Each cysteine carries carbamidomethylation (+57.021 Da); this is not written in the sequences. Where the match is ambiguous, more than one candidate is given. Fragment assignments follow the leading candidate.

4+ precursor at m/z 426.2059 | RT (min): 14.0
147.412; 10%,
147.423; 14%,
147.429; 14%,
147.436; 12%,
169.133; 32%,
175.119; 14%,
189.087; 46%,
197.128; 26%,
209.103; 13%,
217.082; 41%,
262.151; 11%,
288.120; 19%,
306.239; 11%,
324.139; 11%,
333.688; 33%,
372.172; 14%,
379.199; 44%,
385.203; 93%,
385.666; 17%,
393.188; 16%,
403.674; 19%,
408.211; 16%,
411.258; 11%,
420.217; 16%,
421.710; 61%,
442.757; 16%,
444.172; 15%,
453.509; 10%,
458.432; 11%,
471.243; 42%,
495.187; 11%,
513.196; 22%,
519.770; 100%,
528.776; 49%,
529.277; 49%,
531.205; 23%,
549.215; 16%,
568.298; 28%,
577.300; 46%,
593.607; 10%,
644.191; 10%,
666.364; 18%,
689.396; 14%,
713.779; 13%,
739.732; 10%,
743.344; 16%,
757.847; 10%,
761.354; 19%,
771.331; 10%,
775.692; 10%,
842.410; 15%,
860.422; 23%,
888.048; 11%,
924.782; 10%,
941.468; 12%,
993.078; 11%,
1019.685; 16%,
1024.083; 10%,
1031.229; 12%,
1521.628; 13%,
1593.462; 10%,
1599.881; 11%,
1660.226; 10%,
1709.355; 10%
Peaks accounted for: 175.12 y1 +R | 262.15 y2 +S | 761.35 y7 | 860.42 y8 +V | 528.78 y10++ +PV | 577.30 y11++ +P | 385.20 y11+++ | 217.08 b2 +SE | 288.12 b3 +A | 549.22 b6 +SSS | 941.47 b10 | 743.34 y7-H2O | 372.17 y7-H2O++ | 842.41 y8-H2O | 471.24 y9-H2O++ | 519.77 y10-H2O++ | 568.30 y11-H2O++ | 444.17 b5-H2O | 531.21 b6-H2O | 189.09 a2 | 421.71 precursor-H2O++++ | 169.13 internal-PV-CO | 197.13 internal-PV | 529.28 y10++ M+1
Leading candidate: SEASSSPPVVTSSSHSR (0.99)
Mods: none
Formula: C68H112N22O29
Precursor mass error: -1.2 ppm
Intensity explained: 59%
Cleavages seen: 8 of 16
Observed mass: 1700.794 Da
Order not shown by the fragments: S1-E2, P8-V9, T11-H15

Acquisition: Recorded for this sample: run type: standard. Precursor fragmentation: HCD. Material: synthetic peptides.